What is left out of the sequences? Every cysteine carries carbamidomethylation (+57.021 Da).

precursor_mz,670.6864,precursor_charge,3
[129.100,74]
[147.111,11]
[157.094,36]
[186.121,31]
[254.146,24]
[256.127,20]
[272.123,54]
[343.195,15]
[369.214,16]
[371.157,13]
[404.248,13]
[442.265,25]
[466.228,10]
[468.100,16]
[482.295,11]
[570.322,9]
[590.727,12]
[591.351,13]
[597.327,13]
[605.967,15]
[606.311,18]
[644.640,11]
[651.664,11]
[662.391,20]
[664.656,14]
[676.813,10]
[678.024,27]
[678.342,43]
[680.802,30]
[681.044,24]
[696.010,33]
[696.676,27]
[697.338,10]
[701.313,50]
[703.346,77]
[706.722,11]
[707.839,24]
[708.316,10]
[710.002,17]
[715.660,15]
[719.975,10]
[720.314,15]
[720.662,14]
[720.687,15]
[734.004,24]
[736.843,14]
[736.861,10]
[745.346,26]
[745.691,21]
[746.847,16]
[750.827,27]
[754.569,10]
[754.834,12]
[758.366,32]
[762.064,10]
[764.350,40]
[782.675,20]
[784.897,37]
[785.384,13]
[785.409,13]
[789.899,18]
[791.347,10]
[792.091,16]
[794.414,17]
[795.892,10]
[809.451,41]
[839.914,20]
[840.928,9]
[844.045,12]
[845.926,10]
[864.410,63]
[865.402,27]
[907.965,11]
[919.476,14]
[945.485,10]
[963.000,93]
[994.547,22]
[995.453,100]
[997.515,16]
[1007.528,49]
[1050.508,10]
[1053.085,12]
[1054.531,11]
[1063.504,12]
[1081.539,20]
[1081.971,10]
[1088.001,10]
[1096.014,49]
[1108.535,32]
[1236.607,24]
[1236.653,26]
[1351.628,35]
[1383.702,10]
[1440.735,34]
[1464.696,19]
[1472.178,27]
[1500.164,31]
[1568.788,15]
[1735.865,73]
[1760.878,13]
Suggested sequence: ATVAVQGFGNAGQFAMTLVK - 90%
Monoisotopic mass: 2009.0404 Da | Error: -1.5 ppm | Backbone bonds with an ion: 12 of 19 | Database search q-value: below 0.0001 | Protein match: Glutamate dehydrogenase (CPM_1207, A0A1N5V2F4) | Protein's organism: Cuniculiplasma divulgatum | Neutral mass: 2009.037 Da
Explained peaks:
- 147.111: y1
- 254.146: b3-H2O
- 343.195: b4
- 442.265: b5
- 570.322: b6
- 591.351: y5
- 662.391: y6
- 784.897: y15^2
- 809.451: y7
- 919.476: y18^2
- 945.485: b10
- 994.547: y9
- 1236.653: y12
- 1383.702: y13
- 1440.735: y14
- 1568.788: y15

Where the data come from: The specimen is from Cuniculiplasma divulgatum. The study asks how the acidophilic archaeon Cuniculiplasma divulgatum responds to a short cold shock. Triplicate exponential cultures grown at 37 °C were split; one half was placed at 0 °C for 3 h while the other half stayed at 37 °C, and intracellular proteomes were compared by label-free quantification. Sample conditions: strain: S5 (JCM 30642T); material: cells; medium: modified DSMZ medium 88. The enzyme used for digestion was trypsin.